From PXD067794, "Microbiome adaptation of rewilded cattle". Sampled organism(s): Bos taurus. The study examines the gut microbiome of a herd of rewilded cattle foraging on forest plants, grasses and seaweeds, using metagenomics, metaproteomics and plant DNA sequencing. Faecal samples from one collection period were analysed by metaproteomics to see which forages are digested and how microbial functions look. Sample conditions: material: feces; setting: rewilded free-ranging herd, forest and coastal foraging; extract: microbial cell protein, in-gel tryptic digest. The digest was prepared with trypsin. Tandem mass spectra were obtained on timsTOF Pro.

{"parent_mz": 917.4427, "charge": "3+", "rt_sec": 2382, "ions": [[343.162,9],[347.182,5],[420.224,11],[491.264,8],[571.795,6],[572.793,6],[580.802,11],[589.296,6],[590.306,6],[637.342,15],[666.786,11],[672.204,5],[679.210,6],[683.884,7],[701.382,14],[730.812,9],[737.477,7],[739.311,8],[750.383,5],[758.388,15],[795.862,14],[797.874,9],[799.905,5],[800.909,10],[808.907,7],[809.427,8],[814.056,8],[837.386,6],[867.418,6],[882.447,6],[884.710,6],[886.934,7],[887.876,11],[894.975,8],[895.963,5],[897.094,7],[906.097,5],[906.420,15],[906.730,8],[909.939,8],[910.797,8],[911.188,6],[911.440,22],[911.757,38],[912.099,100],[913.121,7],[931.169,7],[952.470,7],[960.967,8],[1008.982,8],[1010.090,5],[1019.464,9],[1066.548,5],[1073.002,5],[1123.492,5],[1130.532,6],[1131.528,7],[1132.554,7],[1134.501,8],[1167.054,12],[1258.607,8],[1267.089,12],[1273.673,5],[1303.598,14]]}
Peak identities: 420.224 is y3 +W[+15.9949]AK | 491.264 is y4 +A | 1019.464 is y9 | 1134.501 is y10 +D | 739.311 is y13²⁺ +QNT | 795.862 is y14²⁺ +I | 343.162 is b4 | 589.296 is b6 +FV | 580.802 is b11²⁺ | 1273.673 is b12 +I | 637.342 is b12²⁺ | 701.382 is b13²⁺ +Q | 758.388 is b14²⁺ +N | 808.907 is b15²⁺ +T | 1008.982 is b19²⁺ | 1130.532 is b21²⁺ +NE | 1267.089 is b23²⁺ +AW[+15.9949] | 666.786 is y12-NH3²⁺ | 730.812 is y13-NH3²⁺ | 1073.002 is y19-NH3²⁺ | 571.795 is b11-H2O²⁺ | 799.905 is b15-H2O²⁺ | 911.440 is precursor-H2O³⁺ | 911.757 is precursor-NH3³⁺ | 912.099 is precursor-NH3³⁺ M+1
Peptide matches:
* GDVAFVKDQTVIQNTDGNNNEAW[+15.9949]AK, outside chance